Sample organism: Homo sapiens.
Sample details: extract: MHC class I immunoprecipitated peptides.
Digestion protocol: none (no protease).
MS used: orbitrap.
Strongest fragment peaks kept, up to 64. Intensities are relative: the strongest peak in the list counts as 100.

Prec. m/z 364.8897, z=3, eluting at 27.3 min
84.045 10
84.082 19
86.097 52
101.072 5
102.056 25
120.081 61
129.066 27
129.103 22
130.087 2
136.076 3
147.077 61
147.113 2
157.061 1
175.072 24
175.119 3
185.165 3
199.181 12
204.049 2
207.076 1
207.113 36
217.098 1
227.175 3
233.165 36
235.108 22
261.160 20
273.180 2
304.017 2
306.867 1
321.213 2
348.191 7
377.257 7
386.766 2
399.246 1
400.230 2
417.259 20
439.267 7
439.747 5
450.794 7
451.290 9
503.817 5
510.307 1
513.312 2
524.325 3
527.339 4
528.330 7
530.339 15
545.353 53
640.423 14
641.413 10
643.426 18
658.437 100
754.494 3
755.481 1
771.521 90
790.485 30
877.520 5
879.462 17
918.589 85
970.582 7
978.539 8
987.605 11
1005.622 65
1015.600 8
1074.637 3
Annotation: 147.113 (y(1) +K) | 417.259 (y(3) +RN) | 545.353 (y(4) +K) | 273.180 (y(4)++) | 658.437 (y(5) +I) | 771.521 (y(6) +L) | 918.589 (y(7) +F) | 306.867 (y(7)+++) | 1005.622 (y(8) +S) | 175.072 (b(2) +SS) | 129.103 (y(1)-H2O) | 130.087 (y(1)-NH3) | 399.246 (y(3)-H2O) | 400.230 (y(3)-NH3) | 527.339 (y(4)-H2O) | 528.330 (y(4)-NH3) | 641.413 (y(5)-NH3) | 754.494 (y(6)-NH3) | 987.605 (y(8)-H2O) | 157.061 (b(2)-H2O) | 147.077 (a(2)) | 199.181 (internal LI-CO) | 207.113 (internal SF-CO) | 217.098 (internal SF-H2O) | 227.175 (internal LI) | 233.165 (internal FL-CO) | 235.108 (internal SF) | 261.160 (internal FL) | 348.191 (internal SFL) | 84.082 (K-NH3 immonium) | 86.097 (L/I immonium) | 120.081 (F immonium)
Peptide matches:
#1 SSFLIKRNK | 99%
Calculated monoisotopic mass: 1091.6451 Da; Mass error: +2.0 ppm; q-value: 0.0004; Protein's organism: Homo sapiens; Precursor neutral mass: 1091.647 Da; Stretches of unproven order: R7-N8